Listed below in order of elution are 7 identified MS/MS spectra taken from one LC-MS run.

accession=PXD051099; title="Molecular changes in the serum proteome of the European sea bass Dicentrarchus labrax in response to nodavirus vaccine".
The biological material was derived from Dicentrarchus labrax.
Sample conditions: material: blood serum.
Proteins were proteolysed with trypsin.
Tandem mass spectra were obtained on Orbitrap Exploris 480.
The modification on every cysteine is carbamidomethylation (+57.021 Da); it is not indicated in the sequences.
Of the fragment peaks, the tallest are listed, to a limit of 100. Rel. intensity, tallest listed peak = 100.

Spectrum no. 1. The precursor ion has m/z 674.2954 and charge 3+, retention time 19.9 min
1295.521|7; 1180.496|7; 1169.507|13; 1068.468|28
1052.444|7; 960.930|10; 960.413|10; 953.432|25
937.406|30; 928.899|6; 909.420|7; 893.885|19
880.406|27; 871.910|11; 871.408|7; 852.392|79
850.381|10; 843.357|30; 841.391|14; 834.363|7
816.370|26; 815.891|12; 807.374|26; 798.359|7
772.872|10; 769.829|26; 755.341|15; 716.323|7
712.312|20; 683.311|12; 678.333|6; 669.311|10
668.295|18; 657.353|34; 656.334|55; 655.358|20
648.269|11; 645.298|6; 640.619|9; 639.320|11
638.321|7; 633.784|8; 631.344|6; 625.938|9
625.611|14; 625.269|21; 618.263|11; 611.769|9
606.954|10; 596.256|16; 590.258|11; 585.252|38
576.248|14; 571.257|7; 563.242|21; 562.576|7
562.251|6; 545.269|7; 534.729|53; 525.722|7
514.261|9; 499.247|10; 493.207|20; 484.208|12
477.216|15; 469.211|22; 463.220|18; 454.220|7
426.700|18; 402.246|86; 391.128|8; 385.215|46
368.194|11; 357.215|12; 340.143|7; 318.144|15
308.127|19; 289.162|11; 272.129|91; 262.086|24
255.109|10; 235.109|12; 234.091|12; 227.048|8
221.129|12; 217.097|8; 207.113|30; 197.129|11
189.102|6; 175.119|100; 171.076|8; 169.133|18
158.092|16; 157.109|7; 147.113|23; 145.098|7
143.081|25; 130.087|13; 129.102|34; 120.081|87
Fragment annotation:
y(1) +K: 147.113
y(7): 850.381
y(8) +S: 937.406
y(8)(2+): 469.211
y(9) +D: 1052.444
y(10) +Q: 1180.496
y(11) +D: 1295.521
y(11)(2+): 648.269
y(12)(2+) +K: 712.312
y(13)(2+) +D: 769.829
y(14)(2+) +F: 843.357
y(14)(3+): 562.576
y(15)(2+) +T: 893.885
y(15)(3+): 596.256
y(16)(3+) +S: 625.269
b(2) +FS: 235.109
y(1)-18: 129.102
y(1)-17: 130.087
y(14)-18(2+): 834.363
y(16)-17(2+): 928.899
b(2)-18: 217.097
b(3)-18: 318.144
a(2): 207.113
precursor-18(3+): 668.295
Imm-F: 120.081
Sequence: FSTFDKDQDSSDRNCAK (very strong, 99%)
Mods: only the fixed ones
Elemental formula: C82H125N25O33S
Monoisotopic mass: 2019.8592 Da
Precursor mass error: +2.5 ppm
Bond coverage: 11 of 16
Protein's organism: Dicentrarchus labrax
Order not fixed by the main ion series: S11-A16

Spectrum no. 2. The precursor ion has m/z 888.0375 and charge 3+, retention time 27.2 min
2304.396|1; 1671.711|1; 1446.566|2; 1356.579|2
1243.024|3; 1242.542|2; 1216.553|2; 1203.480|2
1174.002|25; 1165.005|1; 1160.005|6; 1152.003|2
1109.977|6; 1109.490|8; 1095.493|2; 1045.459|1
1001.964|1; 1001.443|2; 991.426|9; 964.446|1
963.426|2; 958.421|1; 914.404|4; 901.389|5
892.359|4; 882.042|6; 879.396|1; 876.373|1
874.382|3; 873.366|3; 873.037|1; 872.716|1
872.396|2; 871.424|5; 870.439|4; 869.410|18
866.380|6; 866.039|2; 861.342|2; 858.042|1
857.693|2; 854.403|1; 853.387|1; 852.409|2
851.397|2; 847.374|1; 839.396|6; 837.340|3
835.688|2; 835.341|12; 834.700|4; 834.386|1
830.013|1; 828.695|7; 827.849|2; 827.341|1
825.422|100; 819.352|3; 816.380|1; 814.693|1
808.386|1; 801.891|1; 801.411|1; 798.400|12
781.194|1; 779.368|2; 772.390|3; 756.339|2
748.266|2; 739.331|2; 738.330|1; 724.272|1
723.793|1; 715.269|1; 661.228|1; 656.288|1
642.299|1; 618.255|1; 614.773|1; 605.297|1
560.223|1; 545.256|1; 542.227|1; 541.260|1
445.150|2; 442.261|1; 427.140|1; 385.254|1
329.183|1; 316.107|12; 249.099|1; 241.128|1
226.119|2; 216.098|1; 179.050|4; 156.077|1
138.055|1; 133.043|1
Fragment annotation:
y(1) +C: 179.050
y(2) +H: 316.107
y(3) +E: 445.150
y(5) +SE: 661.228
y(6) +S: 748.266
y(7) +I: 861.342
y(12): 1446.566
y(12)(2+): 723.793
y(15) +PGA: 1671.711
y(17)(2+) +GV: 914.404
b(7): 835.341
b(8) +G: 892.359
b(9) +V: 991.426
b(12) +PGA: 1216.553
b(17)(2+): 901.389
b(19)(2+) +IS: 1001.443
b(21)(2+) +SE: 1109.490
b(22)(2+) +E: 1174.002
b(23)(2+) +H: 1242.542
y(3)-18: 427.140
y(12)-17(2+): 715.269
y(15)-18(2+): 827.341
y(15)-17(2+): 827.849
b(2)-17: 241.128
b(22)-18(2+): 1165.005
precursor-18(3+): 882.042
internal PGA: 226.119
Imm-C(cam): 133.043
Sequence: TRSCNTDGVPGAPCRGDISSEEHC (strong, 90%)
Mods: only the fixed ones
Elemental formula: C102H164N36O42S3
Monoisotopic mass: 2661.0966 Da
Precursor mass error: -2.2 ppm
Bond coverage: 10 of 23
Protein's organism: Dicentrarchus labrax
Order not fixed by the main ion series: T1-D7, P10-A12, P13-D17, S20-E21

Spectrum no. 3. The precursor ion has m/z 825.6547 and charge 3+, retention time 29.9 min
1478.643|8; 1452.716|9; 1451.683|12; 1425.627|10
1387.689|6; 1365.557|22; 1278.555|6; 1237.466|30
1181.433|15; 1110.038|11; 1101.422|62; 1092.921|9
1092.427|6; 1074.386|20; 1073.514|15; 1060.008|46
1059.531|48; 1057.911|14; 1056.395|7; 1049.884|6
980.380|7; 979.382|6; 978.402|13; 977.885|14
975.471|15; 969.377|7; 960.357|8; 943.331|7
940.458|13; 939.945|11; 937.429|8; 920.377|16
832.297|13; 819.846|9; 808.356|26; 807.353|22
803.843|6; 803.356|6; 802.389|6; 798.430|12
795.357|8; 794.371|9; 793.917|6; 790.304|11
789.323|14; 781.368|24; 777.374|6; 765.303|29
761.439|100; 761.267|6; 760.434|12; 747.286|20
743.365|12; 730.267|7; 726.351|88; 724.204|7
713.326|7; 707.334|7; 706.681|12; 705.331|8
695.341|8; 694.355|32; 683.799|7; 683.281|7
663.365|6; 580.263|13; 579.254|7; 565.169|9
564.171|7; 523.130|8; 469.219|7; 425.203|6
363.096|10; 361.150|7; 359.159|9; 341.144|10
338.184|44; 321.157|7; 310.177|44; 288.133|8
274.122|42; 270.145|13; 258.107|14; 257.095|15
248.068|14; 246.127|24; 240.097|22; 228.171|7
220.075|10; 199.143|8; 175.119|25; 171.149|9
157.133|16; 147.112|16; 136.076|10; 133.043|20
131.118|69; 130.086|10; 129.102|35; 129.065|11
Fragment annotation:
y(1) +K: 147.112
y(2) +Y: 310.177
y(3) +D: 425.203
y(6) +CCS: 832.297
y(7) +Q: 960.357
y(8) +N: 1074.386
y(9) +Y: 1237.466
y(10) +K: 1365.557
y(10)(2+): 683.281
y(11) +I: 1478.643
y(12)(2+) +C: 819.846
y(14)(2+) +SN: 920.377
y(15)(2+) +D: 977.885
y(16)(2+) +C: 1057.911
y(17)(2+) +S: 1101.422
y(18)(2+) +C: 1181.433
b(2) +LC: 274.122
b(3) +S: 361.150
y(1)-18: 129.102
y(1)-17: 130.086
y(7)-17: 943.331
y(8)-18: 1056.395
y(15)-17(2+): 969.377
y(17)-18(2+): 1092.427
y(17)-17(2+): 1092.921
a(2): 246.127
internal SCD: 363.096
internal CSCD: 523.130
Imm-C(cam): 133.043
Imm-Y: 136.076
Sequence: LCSCDSNCIKYNQCCSDYK (very strong, 99%)
Mods: only the fixed ones
Elemental formula: C97H151N29O37S5
Monoisotopic mass: 2473.9429 Da
Precursor mass error: -0.3 ppm
Bond coverage: 15 of 18
Protein's organism: Dicentrarchus labrax
Order not fixed by the main ion series: S6-N7, C14-S16

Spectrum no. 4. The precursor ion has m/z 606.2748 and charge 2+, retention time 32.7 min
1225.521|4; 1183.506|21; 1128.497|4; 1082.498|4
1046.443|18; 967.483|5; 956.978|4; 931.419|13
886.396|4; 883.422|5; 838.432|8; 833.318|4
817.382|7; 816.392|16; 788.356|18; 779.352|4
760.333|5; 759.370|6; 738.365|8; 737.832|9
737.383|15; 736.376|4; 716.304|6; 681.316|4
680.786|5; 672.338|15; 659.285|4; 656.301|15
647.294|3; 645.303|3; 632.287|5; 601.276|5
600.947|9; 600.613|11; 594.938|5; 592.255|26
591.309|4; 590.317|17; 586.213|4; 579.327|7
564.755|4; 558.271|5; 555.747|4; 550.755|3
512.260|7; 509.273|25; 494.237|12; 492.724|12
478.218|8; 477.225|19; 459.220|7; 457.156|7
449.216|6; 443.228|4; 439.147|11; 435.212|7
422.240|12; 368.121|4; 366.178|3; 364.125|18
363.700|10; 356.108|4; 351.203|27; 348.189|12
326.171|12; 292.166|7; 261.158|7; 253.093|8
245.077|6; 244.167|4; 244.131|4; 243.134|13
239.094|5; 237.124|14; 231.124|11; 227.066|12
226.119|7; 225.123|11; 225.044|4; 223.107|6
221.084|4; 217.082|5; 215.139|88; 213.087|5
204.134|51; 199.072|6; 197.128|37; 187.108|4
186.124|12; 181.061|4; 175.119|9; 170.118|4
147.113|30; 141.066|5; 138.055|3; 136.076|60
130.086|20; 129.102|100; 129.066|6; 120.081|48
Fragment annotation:
y(1) +K: 147.113
y(2) +N: 261.158
y(3) +S: 348.189
y(4) +E: 477.225
y(5) +I: 590.317
y(6) +F: 737.383
y(7) +T: 838.432
y(8) +E: 967.483
y(9) +D: 1082.498
b(2) +ED: 245.077
y(1)-18: 129.102
y(1)-17: 130.086
y(2)-17: 244.131
y(4)-18: 459.220
b(2)-18: 227.066
b(3)-18: 356.108
b(4)-18: 457.156
a(2): 217.082
Imm-F: 120.081
Sequence: EDETFIESNK (very strong, 99%)
Mods: none
Elemental formula: C51H78N12O22
Monoisotopic mass: 1210.5354 Da
Precursor mass error: -0.3 ppm
Bond coverage: 9 of 9
Protein's organism: Dicentrarchus labrax
Order not fixed by the main ion series: none
Likely interfering peptide: ELTYKHDDGSYSAFGK (3+), giving y(2) 204.134, b(2) 243.134, y(3) 351.203, y(4) 422.240, y(5) 509.273, y(6) 672.338, y(7) 759.370, y(8) 816.392, y(9) 931.419, y(10) 1046.443, y(11) 1183.506

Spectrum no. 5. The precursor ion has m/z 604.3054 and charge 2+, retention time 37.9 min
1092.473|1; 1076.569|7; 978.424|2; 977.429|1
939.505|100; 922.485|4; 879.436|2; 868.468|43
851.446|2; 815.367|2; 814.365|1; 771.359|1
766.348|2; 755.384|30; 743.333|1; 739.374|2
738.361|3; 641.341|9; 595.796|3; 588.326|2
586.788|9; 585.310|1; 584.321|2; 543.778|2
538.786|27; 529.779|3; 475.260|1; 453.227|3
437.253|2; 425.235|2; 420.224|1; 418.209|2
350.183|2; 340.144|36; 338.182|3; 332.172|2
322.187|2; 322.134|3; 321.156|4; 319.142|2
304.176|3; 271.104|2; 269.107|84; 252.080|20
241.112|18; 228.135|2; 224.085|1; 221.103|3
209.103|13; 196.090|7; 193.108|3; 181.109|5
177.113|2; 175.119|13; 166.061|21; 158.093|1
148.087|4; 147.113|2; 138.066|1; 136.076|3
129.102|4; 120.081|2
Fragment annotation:
y(1) +R: 175.119
y(2) +Y: 338.182
y(3) +V: 437.253
y(4) +F: 584.321
y(5) +G: 641.341
y(6) +N: 755.384
y(7) +I: 868.468
y(8) +A: 939.505
y(9) +H: 1076.569
y(9)(2+): 538.786
b(2) +MH: 269.107
b(3) +A: 340.144
b(4) +I: 453.227
b(7) +NGF: 771.359
y(1)-17: 158.093
y(2)-17: 321.156
y(3)-17: 420.224
y(6)-17: 738.361
y(7)-17: 851.446
y(8)-17: 922.485
b(3)-18: 322.134
a(2): 241.112
a(4): 425.235
precursor-17(2+): 595.796
internal HA-28: 181.109
internal HA: 209.103
internal IN: 228.135
internal NGF: 319.142
internal HAI: 322.187
internal NGFV: 418.209
Imm-F: 120.081
Imm-Y: 136.076
Sequence: MHAINGFVYR (very strong, 99%)
Mods: none
Elemental formula: C55H82N16O13S
Monoisotopic mass: 1206.5968 Da
Precursor mass error: -0.5 ppm
Bond coverage: 9 of 9
Protein's organism: Dicentrarchus labrax
Order not fixed by the main ion series: none

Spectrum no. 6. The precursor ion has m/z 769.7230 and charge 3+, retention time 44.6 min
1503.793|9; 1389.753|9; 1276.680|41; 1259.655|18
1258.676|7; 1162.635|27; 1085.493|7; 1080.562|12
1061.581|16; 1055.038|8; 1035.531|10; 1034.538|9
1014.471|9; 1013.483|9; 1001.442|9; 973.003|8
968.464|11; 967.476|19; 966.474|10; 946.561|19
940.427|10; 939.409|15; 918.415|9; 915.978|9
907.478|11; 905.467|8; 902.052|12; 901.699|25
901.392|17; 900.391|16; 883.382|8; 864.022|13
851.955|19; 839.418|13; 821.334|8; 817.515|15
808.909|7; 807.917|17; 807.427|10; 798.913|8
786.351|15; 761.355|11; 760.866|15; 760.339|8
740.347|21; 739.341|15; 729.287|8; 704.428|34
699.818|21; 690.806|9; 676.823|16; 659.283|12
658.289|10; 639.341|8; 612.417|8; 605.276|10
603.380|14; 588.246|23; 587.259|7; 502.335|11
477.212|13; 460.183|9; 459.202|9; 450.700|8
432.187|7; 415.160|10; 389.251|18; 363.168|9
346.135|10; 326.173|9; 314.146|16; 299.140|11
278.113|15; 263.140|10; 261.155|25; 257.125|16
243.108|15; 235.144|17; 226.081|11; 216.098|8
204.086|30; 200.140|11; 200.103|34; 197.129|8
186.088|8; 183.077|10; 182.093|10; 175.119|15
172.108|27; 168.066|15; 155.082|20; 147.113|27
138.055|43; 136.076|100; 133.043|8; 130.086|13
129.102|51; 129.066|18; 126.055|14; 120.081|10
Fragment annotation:
y(1) +K: 147.113
y(2) +N: 261.155
y(3) +K: 389.251
y(4) +L: 502.335
y(5) +T: 603.380
y(6) +T: 704.428
y(7) +I: 817.515
y(8) +E: 946.561
y(9) +D: 1061.581
y(10) +T: 1162.635
y(11) +N: 1276.680
y(12) +I: 1389.753
y(13) +N: 1503.793
y(15)(2+) +AQ: 851.955
y(16)(2+) +Q: 915.978
y(17)(2+) +N: 973.003
b(2) +QA: 200.103
b(3) +Y: 363.168
b(4) +N: 477.212
b(5) +Q: 605.276
b(8) +AQN: 918.415
y(1)-18: 129.102
y(1)-17: 130.086
y(11)-18: 1258.676
y(11)-17: 1259.655
y(14)-18(2+): 807.427
y(14)-17(2+): 807.917
y(16)-17(2+): 907.478
b(2)-18: 182.093
b(2)-17: 183.077
b(3)-17: 346.135
b(4)-18: 459.202
b(4)-17: 460.183
b(5)-18: 587.259
b(5)-17: 588.246
b(6)-18: 658.289
b(6)-17: 659.283
b(7)-18: 786.351
b(8)-18: 900.391
b(8)-17: 901.392
b(9)-18: 1013.483
b(9)-17: 1014.471
a(2): 172.108
internal NT: 216.098
internal NQ: 243.108
internal YN: 278.113
internal NQA: 314.146
Imm-Y: 136.076
Sequence: QAYNQAQNINTDEITTLKNK (very strong, 99%)
Mods: none
Elemental formula: C97H159N29O36
Monoisotopic mass: 2306.1503 Da
Precursor mass error: -1.3 ppm
Bond coverage: 17 of 19
Protein's organism: Dicentrarchus labrax
Order not fixed by the main ion series: Q1-A2, A6-Q7

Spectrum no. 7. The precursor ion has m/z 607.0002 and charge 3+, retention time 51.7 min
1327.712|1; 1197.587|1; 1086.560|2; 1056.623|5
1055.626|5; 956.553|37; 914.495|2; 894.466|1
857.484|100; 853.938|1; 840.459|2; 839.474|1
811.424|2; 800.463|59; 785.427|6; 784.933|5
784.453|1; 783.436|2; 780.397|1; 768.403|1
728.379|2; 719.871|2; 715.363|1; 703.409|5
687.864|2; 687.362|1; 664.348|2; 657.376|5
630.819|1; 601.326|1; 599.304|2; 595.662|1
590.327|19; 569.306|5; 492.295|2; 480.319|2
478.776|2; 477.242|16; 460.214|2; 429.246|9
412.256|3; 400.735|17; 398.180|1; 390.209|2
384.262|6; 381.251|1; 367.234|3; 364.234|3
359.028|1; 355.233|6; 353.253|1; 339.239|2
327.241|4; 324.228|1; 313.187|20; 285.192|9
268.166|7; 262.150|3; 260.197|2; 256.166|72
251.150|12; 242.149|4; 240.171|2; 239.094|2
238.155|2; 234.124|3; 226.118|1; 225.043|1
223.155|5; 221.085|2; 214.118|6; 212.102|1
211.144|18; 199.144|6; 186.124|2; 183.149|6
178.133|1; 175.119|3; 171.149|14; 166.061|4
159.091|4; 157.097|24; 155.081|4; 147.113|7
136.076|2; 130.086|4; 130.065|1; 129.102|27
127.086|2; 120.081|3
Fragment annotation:
y(1) +K: 147.113
y(2) +L: 260.197
y(5) +PNW: 657.376
y(7) +KE: 914.495
y(9) +GD: 1086.560
y(11) +LQ: 1327.712
y(11)(2+): 664.348
y(12)(2+) +Q: 728.379
y(13)(2+) +L: 784.933
y(14)(3+) +H: 569.306
b(2) +LH: 251.150
b(3) +L: 364.234
b(4) +Q: 492.295
b(12)(2+): 687.362
b(13)(2+) +W: 780.397
y(1)-18: 129.102
y(1)-17: 130.086
y(3)-17: 429.246
y(6)-18: 768.403
y(10)-17: 1197.587
y(10)-17(2+): 599.304
y(12)-17(2+): 719.871
a(2): 223.155
precursor-17(3+): 601.326
Imm-W: 159.091
Sequence: LHLQLQGDKEPNWLK (strong, 90%)
Mods: none
Elemental formula: C83H131N23O23
Monoisotopic mass: 1817.9788 Da
Precursor mass error: -0.0 ppm
Bond coverage: 10 of 14
Protein's organism: Dicentrarchus labrax
Order not fixed by the main ion series: L5-Q6, G7-D8, K9-E10, P11-N12
Likely interfering peptide: GVVVGPILSQSR (2+), giving b(2) 157.097, y(1) 175.119, b(3) 256.166, y(2) 262.150, b(4) 355.233, y(3) 390.209, b(5) 412.256, y(4) 477.242, y(5) 590.327, y(6) 703.409, y(7) 800.463, y(8) 857.484, y(9) 956.553, y(10) 1055.626